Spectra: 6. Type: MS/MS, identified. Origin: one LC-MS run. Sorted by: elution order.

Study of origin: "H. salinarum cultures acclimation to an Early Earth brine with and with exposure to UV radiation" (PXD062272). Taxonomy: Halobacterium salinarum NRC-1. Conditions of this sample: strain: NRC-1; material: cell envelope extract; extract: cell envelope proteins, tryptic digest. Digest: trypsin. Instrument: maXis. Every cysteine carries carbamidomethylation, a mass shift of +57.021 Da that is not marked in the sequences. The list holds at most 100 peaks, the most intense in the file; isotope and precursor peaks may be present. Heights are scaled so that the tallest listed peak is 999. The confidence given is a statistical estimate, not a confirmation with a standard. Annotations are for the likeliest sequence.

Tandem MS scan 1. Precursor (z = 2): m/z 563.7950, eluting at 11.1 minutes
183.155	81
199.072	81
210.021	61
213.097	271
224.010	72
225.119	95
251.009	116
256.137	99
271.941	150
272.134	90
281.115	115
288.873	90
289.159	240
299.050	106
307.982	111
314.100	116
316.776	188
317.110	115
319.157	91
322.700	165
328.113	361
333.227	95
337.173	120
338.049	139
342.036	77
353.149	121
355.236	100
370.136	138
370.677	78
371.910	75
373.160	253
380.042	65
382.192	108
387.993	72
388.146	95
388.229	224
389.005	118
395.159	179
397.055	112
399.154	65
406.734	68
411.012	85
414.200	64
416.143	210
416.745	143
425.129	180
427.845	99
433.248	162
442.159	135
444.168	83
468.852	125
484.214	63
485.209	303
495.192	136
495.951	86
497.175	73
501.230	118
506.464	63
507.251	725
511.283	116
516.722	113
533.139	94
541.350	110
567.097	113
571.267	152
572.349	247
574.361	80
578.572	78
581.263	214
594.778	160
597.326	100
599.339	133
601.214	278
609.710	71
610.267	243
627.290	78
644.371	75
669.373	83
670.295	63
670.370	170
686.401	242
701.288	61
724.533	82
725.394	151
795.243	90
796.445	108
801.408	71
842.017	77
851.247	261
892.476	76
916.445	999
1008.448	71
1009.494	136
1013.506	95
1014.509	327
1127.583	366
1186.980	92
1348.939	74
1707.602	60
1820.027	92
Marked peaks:
mz,ion
272.134,y2-NH3
289.159,y2
328.113,int(PDD)
388.229,y3
414.200,int(DNAL)
416.143,int(DDNA)
507.251,y9++
572.349,y5
669.373,y6-NH3
686.401,y6
801.408,y7
916.445,y8
1013.506,y9
Assignment: LPDDNALVNR
Probability correct: 0.99
Formula: C47H79N15O17
Precursor mass error: -2.1 ppm
Cleavages seen: 7 of 9
Protein: Dihydroorotate dehydrogenase (quinone) (pyrD, Q9HMK2)
Residues: 106-115
Observed mass: 1125.575 Da
Order not fixed by the main ion series: A6-L7, N9-R10

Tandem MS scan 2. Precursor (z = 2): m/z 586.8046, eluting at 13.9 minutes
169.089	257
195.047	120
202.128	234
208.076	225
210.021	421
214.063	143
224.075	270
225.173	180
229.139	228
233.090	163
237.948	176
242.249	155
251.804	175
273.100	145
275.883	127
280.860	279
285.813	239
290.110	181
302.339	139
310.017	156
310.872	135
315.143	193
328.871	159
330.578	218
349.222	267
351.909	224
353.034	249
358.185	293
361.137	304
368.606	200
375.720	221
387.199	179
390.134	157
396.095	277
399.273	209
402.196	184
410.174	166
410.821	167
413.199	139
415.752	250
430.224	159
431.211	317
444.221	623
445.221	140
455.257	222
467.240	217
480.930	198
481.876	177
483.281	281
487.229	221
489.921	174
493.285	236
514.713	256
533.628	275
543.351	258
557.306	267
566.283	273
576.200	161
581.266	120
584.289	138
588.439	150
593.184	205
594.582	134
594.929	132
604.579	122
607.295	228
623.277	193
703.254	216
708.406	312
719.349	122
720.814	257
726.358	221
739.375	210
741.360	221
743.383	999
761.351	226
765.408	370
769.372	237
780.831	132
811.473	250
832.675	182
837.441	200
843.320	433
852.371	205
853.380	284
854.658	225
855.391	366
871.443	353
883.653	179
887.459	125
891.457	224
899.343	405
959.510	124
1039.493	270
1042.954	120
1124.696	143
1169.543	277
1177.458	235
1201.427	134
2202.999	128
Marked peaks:
mz,ion
387.199,y3
413.199,b4-NH3
444.221,y4
445.221,y4 isotope
557.306,y5
726.358,y6-NH3
743.383,y6
871.443,y7
Assignment: STIQWIGPDR
Probability correct: 0.90
Formula: C52H81N15O16
Precursor mass error: -3.3 ppm
Cleavages seen: 5 of 9
Protein: Flagellin B1 (flaB1, P61116)
Residues: 97-106
Observed mass: 1171.595 Da
Order not fixed by the main ion series: S1-I3, P8-R10

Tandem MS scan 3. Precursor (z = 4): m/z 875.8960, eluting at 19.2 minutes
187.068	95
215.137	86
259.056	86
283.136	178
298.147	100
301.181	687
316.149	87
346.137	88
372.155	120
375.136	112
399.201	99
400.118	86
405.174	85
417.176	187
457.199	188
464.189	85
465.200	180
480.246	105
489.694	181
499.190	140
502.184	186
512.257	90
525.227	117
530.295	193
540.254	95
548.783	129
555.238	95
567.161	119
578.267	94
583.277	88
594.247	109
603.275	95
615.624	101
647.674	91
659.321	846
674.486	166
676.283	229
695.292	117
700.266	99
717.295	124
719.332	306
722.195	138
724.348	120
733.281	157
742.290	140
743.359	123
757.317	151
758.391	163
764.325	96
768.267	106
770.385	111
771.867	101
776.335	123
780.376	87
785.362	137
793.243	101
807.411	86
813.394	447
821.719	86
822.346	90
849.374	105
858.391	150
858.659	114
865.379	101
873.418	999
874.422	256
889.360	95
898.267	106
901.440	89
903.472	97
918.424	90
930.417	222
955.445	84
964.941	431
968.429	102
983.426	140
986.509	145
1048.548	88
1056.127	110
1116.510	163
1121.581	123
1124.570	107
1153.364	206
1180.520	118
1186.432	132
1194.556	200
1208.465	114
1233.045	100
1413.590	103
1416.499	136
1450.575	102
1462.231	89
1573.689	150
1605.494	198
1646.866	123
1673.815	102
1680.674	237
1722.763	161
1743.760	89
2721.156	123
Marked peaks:
mz,ion
301.181,y3
316.149,b3
530.295,y6
548.783,y11-H2O++
659.321,b6
758.391,y8
813.394,b8-H2O
873.418,y9
874.422,y9 isotope
918.424,b9
964.941,y19++
986.509,y10
1194.556,b11
1573.689,y15
1743.760,y17
Assignment: VTDTELTASFETYNGQVADDDNQIDVEGTAPGK
Probability correct: 0.90
Formula: C147H226N38O61
Precursor mass error: -5.8 ppm
Cleavages seen: 12 of 32
Protein: Cell surface glycoprotein (csg, P0DME1)
Residues: 539-571
Observed mass: 3499.555 Da
Order not fixed by the main ion series: V1-D3, T4-L6, T7-S9, F10-E11, T12-N14, G15-Q16, V17-A18, D19-Q23, V26-E27, G28-A30, P31-K33

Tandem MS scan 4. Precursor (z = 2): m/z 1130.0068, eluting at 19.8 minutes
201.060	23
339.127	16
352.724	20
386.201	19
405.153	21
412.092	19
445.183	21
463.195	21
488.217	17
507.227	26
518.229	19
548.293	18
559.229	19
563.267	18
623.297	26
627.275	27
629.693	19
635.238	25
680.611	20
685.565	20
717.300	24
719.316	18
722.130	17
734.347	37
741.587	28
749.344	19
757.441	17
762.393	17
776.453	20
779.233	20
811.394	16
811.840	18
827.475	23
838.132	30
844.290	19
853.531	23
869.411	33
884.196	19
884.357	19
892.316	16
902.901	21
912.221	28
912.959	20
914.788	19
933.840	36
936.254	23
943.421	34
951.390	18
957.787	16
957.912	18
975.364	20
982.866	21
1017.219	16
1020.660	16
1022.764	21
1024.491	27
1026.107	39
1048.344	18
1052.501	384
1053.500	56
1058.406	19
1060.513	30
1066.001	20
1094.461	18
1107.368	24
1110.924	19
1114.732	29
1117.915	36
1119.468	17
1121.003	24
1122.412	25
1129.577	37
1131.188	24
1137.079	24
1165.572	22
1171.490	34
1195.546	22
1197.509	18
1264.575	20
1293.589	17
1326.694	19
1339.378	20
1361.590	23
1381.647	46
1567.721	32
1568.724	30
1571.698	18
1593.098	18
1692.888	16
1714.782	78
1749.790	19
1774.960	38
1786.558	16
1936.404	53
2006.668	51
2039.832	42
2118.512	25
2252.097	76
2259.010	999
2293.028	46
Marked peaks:
mz,ion
386.201,y3-NH3
811.394,y7
975.364,b9-H2O
1052.501,y10
1053.500,y10 isotope
1094.461,b10
1121.003,parent-H2O++
1165.572,y11
1381.647,y13
1567.721,y15
1568.724,y15 isotope
1714.782,y16
2259.010,parent
Assignment: EAASWFADDTIPSGTYSGIDR
Probability correct: 0.90
Formula: C99H143N25O36
Precursor mass error: -6.1 ppm
Cleavages seen: 6 of 20
Protein: Immunogenic protein (imp, Q9HRU5)
Residues: 232-252
Observed mass: 2257.999 Da
Order not fixed by the main ion series: E1-W5, A7-D8, D9-T10, P12-G14, T15-R21

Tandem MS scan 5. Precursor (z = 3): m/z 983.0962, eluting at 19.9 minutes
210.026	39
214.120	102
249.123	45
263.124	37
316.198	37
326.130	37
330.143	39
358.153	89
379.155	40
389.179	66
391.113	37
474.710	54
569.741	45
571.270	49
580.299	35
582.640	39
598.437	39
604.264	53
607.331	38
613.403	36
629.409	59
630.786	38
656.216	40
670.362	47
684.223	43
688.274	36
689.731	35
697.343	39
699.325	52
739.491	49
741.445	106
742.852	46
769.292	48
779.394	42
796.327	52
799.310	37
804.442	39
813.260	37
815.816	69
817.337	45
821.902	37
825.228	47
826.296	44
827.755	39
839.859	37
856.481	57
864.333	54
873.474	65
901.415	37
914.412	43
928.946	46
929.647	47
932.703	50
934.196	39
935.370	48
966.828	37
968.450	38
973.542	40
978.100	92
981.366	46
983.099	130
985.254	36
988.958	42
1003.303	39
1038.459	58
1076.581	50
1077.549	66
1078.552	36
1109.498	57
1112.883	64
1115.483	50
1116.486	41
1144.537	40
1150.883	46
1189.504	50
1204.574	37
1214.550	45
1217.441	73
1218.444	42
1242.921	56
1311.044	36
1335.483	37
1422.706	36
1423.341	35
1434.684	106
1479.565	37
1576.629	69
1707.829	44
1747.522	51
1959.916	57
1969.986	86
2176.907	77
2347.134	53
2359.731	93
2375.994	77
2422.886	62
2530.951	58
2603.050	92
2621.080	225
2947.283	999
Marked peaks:
mz,ion
214.120,b2
571.270,b5
613.403,y6
856.481,y9
983.099,parent+++
1076.581,y11
1115.483,y20++
1311.044,y23++
1434.684,y14
2603.050,y23-H2O
2621.080,y23
2947.283,parent
Assignment: VNIDEFDDYDTWENDYGDAGIGKPAK
Probability correct: 0.90
Formula: C130H183N31O48
Precursor mass error: -5.6 ppm
Cleavages seen: 8 of 25
Protein: Cytochrome bc1 complex Rieske iron-sulfurprotein (petA, Q9HRR1)
Residues: 150-175
Observed mass: 2946.267 Da
Order not fixed by the main ion series: V1-N2, D4-E5, D7-W12, E13-D15, Y16-G17, D18-G20, I21-K26

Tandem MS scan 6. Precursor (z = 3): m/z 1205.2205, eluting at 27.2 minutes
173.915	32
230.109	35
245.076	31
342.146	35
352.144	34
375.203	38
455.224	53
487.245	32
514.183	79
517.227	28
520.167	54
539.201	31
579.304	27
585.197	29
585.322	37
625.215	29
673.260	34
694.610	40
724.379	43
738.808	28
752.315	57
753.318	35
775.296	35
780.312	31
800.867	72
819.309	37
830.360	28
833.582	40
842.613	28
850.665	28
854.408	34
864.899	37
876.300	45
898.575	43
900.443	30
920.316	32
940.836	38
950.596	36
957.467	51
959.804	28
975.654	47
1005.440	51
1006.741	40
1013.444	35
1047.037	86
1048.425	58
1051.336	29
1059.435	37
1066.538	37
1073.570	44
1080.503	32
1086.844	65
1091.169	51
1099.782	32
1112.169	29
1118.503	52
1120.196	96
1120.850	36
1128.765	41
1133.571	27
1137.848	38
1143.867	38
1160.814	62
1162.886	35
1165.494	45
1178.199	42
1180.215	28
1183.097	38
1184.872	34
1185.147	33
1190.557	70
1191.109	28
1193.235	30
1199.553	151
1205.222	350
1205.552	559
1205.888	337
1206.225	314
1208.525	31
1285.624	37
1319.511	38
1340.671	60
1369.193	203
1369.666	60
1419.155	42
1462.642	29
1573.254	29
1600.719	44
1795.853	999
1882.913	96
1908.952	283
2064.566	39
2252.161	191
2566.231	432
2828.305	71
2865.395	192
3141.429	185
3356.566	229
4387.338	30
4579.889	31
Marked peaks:
mz,ion
230.109,a3
520.167,int(NM(ox)EE)
724.379,int(PVYHNL)
1047.037,y17++
1048.425,b10
1199.553,parent-NH3+++
1205.222,parent+++
1205.552,parent+++ isotope
1205.888,parent+++ 2nd isotope
1206.225,parent+++ 3rd isotope
1795.853,y14
1908.952,y15
2566.231,y21
2828.305,b26
2865.395,y24
3141.429,y26
3356.566,y28
Assignment: DAATNM(ox)EEGIWESAALIPVYHNLAQSFWYDR
Probability correct: 0.90
Formula: C163H233N41O51S
Precursor mass error: -6.2 ppm
Cleavages seen: 8 of 30
Observed mass: 3612.640 Da
Order not fixed by the main ion series: D1-A3, T4-N5, M6-E7, E8-I10, W11-A14, A15-L16, P18-S26, F27-R31